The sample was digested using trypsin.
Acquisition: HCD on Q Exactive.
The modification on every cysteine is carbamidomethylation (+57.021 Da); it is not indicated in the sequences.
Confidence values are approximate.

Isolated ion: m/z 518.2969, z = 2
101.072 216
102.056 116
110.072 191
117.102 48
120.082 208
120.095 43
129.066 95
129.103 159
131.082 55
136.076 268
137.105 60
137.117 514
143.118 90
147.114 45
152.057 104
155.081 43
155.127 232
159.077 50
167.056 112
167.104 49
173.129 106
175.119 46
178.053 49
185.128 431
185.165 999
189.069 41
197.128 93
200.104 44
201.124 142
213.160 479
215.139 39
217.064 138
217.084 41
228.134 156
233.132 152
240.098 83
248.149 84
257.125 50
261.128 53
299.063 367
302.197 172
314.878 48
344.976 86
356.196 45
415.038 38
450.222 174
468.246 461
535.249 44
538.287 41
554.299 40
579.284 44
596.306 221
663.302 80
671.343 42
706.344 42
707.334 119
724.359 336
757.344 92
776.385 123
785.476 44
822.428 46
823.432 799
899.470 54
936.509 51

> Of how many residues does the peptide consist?
Peptide length = 9 residues.

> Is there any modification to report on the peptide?
Yes, the peptide bears a heavy SILAC label on R9.

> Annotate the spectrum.
y1 +R[Label:13C(6)15N(4)] at 185.13, y4 +PGE at 468.25, y5 +Q at 596.31, y6 +Q at 724.36, y7 +V at 823.43, y8 +I at 936.51, b2 +VI at 213.16, y5-NH3 at 579.28, y6-NH3 at 707.33, a2 at 185.17, internal-PG at 155.08, internal-VQ at 228.13, internal-QQ at 257.13, internal-VQQ at 356.20, imm. Q at 101.07, imm. E at 102.06

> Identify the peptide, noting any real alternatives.
VIVQQPGER[Label:13C(6)15N(4)] (confidence 99%)

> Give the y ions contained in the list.
y1, y4, y5, y6, y7 and y8.